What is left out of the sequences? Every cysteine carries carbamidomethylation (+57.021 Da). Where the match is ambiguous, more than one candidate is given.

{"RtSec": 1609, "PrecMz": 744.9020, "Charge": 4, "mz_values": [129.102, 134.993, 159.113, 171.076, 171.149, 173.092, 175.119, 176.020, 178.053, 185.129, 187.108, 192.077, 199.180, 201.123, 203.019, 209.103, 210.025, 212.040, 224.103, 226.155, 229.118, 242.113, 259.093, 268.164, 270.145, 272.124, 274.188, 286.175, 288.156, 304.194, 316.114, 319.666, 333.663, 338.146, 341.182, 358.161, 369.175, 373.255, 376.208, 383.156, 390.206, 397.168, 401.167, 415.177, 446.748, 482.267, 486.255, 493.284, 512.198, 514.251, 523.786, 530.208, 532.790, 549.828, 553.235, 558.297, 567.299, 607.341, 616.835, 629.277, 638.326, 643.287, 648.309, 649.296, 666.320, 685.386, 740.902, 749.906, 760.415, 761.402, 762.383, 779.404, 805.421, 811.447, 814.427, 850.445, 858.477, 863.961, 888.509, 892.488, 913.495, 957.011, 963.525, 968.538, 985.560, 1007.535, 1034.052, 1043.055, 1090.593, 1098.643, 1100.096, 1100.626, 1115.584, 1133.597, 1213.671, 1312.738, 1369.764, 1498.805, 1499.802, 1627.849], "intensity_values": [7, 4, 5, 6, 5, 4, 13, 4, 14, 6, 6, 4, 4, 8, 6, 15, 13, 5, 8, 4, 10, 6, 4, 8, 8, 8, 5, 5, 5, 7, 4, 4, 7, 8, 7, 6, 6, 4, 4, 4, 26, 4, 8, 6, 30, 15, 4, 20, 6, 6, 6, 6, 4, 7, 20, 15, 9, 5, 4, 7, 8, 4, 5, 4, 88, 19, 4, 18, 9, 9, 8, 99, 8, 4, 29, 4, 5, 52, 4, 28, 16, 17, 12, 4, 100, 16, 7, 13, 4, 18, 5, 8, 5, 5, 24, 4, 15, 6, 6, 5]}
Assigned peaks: 175.119 (y(1)), 274.188 (y(2)), 373.255 (y(3)), 760.415 (y(6)), 888.509 (y(7)), 985.560 (y(8)), 493.284 (y(8)^2+), 1098.643 (y(9)), 549.828 (y(9)^2+), 1213.671 (y(10)), 607.341 (y(10)^2+), 1312.738 (y(11)), 1369.764 (y(12)), 685.386 (y(12)^2+), 1498.805 (y(13)), 749.906 (y(13)^2+), 1627.849 (y(14)), 814.427 (y(14)^2+), 863.961 (y(15)^2+), 913.495 (y(16)^2+), 957.011 (y(17)^2+), 1007.535 (y(18)^2+), 1043.055 (y(19)^2+), 209.103 (b(2)), 338.146 (b(3)), 553.235 (b(5)), 666.320 (b(6)), 333.663 (b(6)^2+), 779.404 (b(7)), 390.206 (b(7)^2+), 892.488 (b(8)), 446.748 (b(8)^2+), 963.525 (b(9)), 482.267 (b(9)^2+), 532.790 (b(10)^2+), 968.538 (y(8)-NH3), 740.902 (y(13)-H2O^2+), 805.421 (y(14)-H2O^2+), 1034.052 (y(19)-H2O^2+), 1090.593 (y(20)-H2O^2+), 648.309 (b(6)-H2O), 649.296 (b(6)-NH3), 762.383 (b(7)-NH3), 523.786 (b(10)-H2O^2+), 1133.597 (b(11)-H2O), 567.299 (b(11)-H2O^2+), 616.835 (b(12)-H2O^2+), 1100.096 (b(21)-H2O^2+), 638.326 (a(6)), 159.113 (int SV-CO), 173.092 (int AT), 185.129 (int IA), 187.108 (int SV), 201.123 (int VE-CO), 226.155 (int PK), 229.118 (int VE), 259.093 (int EE), 268.164 (int IAT-H2O), 270.145 (int TSV-H2O), 272.124 (int GVD), 286.175 (int IAT), 288.156 (int TSV), 316.114 (int EEG), 358.161 (int VEE), 401.167 (int EGVD), 1499.802 (y(13) 13C)
Assignment: AHETNLLIATSVVEEGVDIPKCNLVVR - very high, 99%
Molecular formula: C129H218N36O42S
Theoretical neutral mass: 2975.5750 Da
Explained intensity: 82%
Taxon: Mus musculus
Residues whose order the peaks leave open: A1-H2, T4-N5, C22-L24

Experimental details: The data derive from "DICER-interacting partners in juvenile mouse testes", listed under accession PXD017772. The sample was taken from Mus musculus. The sample: material: testis lysate; time: 17-18 days postpartum; treatment: anti-DICER immunoprecipitation; extract: immunoprecipitate, on-bead trypsin digest. Digestion was done with trypsin. Recorded with HCD fragmentation (instrument: Q Exactive HF-X).